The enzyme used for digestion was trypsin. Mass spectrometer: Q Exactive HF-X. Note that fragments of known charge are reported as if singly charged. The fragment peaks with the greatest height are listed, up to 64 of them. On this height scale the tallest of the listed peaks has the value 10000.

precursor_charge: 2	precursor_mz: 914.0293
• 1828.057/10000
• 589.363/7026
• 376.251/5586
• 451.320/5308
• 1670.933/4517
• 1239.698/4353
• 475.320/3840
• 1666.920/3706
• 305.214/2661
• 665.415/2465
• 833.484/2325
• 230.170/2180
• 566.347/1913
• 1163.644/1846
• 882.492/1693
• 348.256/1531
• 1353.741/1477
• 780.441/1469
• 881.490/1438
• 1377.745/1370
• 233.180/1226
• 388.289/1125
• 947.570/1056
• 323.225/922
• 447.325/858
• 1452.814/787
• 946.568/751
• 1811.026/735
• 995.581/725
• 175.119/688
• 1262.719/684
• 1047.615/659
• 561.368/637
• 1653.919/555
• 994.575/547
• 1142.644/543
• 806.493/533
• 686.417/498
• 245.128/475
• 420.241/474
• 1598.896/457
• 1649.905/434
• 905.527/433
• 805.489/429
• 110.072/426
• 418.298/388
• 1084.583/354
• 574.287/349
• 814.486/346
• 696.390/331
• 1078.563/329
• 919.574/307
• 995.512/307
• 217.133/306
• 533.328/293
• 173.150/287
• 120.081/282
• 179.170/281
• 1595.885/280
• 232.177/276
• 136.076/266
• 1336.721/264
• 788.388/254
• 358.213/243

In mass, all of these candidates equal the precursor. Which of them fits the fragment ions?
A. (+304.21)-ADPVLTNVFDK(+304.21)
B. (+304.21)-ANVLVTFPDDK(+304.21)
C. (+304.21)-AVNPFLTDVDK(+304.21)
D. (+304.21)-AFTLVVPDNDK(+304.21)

Best fit: C

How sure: high, 99%
Peak identities: y(1) 451.320; y(2) 566.347; y(3) 665.415; y(4) 780.441; y(5) 881.490; y(6) 994.575; b(1) 376.251; b(2) 475.320; b(3) 589.363; b(4) 686.417; b(5) 833.484; b(6) 946.568; b(7) 1047.615; a(1) 348.256; a(2) 447.325; a(3) 561.368; a(5) 805.489; internal PF-CO 217.133; internal PF 245.128; internal PFL 358.213; internal PFLTD 574.287; immonium F 120.081; whole tag 305.214